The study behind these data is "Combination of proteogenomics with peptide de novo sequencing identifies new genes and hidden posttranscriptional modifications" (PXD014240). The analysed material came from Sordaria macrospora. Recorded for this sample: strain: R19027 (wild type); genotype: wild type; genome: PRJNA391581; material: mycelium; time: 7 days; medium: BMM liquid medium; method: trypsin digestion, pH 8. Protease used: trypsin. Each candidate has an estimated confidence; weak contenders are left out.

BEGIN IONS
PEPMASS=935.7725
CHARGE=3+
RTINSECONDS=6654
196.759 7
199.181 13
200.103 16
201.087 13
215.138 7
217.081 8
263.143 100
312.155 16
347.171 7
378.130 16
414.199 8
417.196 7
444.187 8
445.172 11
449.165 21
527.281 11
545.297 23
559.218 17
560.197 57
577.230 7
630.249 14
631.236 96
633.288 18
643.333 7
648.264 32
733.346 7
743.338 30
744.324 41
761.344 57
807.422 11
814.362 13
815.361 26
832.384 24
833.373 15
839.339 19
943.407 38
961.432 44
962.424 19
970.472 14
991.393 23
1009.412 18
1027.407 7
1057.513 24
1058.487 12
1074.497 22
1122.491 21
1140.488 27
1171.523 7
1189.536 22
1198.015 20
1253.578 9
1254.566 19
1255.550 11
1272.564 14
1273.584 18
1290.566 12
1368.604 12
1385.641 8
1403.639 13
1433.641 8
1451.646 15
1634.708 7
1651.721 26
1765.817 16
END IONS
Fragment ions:
| m/z | ion |
|---|---|
| 263.143 | y2 +IM |
| 807.422 | y7 |
| 1057.513 | y9 +SY |
| 200.103 | b2 +QA |
| 347.171 | b3 +F |
| 577.230 | b5 +DD |
| 648.264 | b6 +A |
| 761.344 | b7 +I |
| 832.384 | b8 +A |
| 961.432 | b9 +E |
| 1074.497 | b10 +L |
| 1189.536 | b11 +D |
| 1290.566 | b12 +T |
| 444.187 | b4-H2O |
| 445.172 | b4-NH3 |
| 559.218 | b5-H2O |
| 560.197 | b5-NH3 |
| 630.249 | b6-H2O |
| 631.236 | b6-NH3 |
| 743.338 | b7-H2O |
| 744.324 | b7-NH3 |
| 814.362 | b8-H2O |
| 815.361 | b8-NH3 |
| 943.407 | b9-H2O |
| 1171.523 | b11-H2O |
| 1272.564 | b12-H2O |
| 1385.641 | b13-H2O |
| 733.346 | a7 |
| 201.087 | internal AE |
| 215.138 | internal TL |
| 217.081 | internal DT |
| 378.130 | internal FDD |
| 417.196 | internal DTLS |
| 449.165 | internal AFDD |
Top hit: QAFDDAIAELDTLSEESYKDSTLIM
Certainty: secure, 99%
Bonds covered: 13 of 24
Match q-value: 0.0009
Source protein: 14-3-3 domain-containing protein (SMACR_00625, A0A8S8ZRF9)
Protein's organism: Sordaria macrospora
Neutral mass: 2804.296 Da
Termini: one end was not made by the enzyme
Order taken from the database: Q1-A2, L13-E16, S17-Y18, K19-L23, I24-M25